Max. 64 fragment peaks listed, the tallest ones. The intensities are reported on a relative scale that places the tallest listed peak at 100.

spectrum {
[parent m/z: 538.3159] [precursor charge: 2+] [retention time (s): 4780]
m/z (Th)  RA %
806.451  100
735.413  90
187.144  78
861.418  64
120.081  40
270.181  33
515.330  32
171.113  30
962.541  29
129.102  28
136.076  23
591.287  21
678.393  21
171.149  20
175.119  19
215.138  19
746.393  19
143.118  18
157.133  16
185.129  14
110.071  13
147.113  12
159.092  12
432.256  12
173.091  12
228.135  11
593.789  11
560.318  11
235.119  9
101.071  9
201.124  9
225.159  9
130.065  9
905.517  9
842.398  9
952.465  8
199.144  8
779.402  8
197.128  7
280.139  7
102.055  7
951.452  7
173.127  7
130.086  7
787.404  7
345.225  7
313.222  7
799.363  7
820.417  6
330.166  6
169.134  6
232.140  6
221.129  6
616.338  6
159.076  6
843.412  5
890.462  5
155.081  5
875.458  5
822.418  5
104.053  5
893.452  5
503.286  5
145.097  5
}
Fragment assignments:
806.451 y8
735.413 y7
270.181 b3
515.330 y5
171.113 b2
962.541 y10
136.076 immonium Y
678.393 y6
175.119 y1
143.118 a2
228.135 GVA internal
905.517 y9
345.225 y3
Peptide: LGVAGYGLVAR (prob. 99%)
Molecular formula: C49H82N14O13 | Intensity explained: 40% | Bonds covered: 8 of 10 | Observed mass: 1074.617 Da
Looks chimeric with: TIDWQSIGR (2+, m/z 538.28): b2 215.138, y2 232.140, b3 330.166, y4 432.256, y5 560.318, y6 746.393, y7 861.418

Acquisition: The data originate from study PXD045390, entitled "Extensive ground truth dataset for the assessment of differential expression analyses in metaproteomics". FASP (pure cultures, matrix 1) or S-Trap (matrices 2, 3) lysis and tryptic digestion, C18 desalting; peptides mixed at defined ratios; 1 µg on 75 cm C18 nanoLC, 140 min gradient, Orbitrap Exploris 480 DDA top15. The proteins underwent trypsin digestion. Instrument: Orbitrap Exploris 480 (fragmentation by HCD).